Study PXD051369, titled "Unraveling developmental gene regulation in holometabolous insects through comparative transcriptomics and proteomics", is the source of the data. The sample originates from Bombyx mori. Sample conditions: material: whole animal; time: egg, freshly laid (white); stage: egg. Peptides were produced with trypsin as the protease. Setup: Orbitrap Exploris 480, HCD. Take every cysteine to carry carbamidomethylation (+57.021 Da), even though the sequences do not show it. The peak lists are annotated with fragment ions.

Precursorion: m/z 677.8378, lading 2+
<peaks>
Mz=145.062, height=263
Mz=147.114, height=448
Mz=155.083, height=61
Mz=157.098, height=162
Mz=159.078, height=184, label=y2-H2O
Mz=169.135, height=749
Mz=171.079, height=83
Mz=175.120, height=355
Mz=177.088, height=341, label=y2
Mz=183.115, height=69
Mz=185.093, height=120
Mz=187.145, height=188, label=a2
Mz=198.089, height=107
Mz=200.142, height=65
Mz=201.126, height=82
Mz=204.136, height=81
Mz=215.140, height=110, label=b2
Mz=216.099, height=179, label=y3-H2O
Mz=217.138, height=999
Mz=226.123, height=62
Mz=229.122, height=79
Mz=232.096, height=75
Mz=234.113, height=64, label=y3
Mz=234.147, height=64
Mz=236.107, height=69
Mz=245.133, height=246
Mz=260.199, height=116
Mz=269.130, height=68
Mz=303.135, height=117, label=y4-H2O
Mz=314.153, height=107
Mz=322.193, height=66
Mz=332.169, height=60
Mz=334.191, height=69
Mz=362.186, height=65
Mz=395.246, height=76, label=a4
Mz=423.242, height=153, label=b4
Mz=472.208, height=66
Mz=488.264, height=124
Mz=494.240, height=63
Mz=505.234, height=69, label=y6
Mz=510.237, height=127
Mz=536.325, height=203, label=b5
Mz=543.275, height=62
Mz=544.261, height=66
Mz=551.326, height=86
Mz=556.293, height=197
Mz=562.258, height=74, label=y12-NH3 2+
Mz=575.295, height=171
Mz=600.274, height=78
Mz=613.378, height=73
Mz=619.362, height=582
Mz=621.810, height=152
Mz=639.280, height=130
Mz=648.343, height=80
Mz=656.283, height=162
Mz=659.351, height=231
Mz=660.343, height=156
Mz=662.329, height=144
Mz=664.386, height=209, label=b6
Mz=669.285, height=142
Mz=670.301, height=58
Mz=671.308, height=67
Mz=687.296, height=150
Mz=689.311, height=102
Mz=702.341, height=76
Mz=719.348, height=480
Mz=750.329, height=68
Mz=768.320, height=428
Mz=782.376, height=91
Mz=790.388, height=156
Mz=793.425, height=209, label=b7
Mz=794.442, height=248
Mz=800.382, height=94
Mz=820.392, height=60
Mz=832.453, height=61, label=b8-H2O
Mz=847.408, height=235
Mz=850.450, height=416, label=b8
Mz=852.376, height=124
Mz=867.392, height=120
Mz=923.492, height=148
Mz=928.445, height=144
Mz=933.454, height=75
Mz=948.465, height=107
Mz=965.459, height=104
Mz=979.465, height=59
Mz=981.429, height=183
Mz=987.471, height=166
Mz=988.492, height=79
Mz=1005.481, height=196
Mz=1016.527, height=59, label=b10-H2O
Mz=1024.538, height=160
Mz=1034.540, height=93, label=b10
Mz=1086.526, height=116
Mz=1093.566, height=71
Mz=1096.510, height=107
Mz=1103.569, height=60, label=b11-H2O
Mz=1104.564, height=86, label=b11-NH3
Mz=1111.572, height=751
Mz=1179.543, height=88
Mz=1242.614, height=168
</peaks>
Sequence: TLAHLQEGPSSGSA (near certain)
Mods: none; Monoisotopic mass: 1353.6525 Da; Precursor error: +6.3 ppm; Intensity explained: 19%; Cleavage: one end was not made by the enzyme; Order not shown by the fragments: T1-L2, A3-H4, P9-S10, S13-A14